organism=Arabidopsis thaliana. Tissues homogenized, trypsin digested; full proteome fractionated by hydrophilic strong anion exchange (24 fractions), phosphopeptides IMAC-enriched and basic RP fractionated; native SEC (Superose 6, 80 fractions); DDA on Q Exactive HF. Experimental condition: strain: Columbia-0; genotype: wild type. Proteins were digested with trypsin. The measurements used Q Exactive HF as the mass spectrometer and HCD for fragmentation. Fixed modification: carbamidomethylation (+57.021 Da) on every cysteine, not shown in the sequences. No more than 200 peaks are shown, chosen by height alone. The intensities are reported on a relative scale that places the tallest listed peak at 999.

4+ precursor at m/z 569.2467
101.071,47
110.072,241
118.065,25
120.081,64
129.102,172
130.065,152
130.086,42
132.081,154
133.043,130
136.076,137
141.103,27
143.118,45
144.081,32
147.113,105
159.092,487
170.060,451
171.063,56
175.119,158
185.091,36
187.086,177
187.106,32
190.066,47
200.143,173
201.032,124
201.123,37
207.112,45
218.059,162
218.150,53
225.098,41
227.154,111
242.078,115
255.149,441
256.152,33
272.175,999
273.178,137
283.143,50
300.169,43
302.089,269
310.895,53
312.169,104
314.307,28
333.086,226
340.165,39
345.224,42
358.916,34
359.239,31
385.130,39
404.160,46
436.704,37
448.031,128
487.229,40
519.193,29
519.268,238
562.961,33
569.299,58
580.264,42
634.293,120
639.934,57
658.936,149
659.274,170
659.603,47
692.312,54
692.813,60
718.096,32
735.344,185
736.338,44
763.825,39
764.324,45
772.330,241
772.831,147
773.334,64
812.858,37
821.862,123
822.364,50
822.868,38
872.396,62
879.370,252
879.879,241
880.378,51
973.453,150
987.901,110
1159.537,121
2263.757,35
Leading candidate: WIGCDVCSHWTHTDCAIR
How sure: 0.99
Other possibilities: nothing close
Molecular formula: C96H140N30O29S3
Error: +0.5 ppm
Backbone bonds with an ion: 14 of 17
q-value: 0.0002
Peak identities:
y1: 175.119
y3: 359.239
y4: 519.268
y5: 634.293
y6: 735.344
y7: 872.396
y7^2: 436.704
y8: 973.453
y8^2: 487.229
y9: 1159.537
y9^2: 580.264
y11^2: 692.312
y12^2: 772.330
y13^2: 821.862
y14^2: 879.370
y15^3: 639.934
y16^2: 987.901
y16^3: 658.936
b2: 300.169
y12-17^2: 763.825
y13-18^2: 812.858
a2: 272.175
internal-GC: 218.059
internal-SH: 225.098
internal-GCD: 333.086
internal-CSH: 385.130
H immonium: 110.072
C(cam) immonium: 133.043
W immonium: 159.092
a2 M+1: 273.178
y16^3 M+1: 659.274
y16^3 M+2: 659.603
y11^2 M+1: 692.813
y12-17^2 M+1: 764.324
y12^2 M+1: 772.831
y12^2 M+2: 773.334
y13^2 M+1: 822.364
y13^2 M+2: 822.868
y14^2 M+1: 879.879
y14^2 M+2: 880.378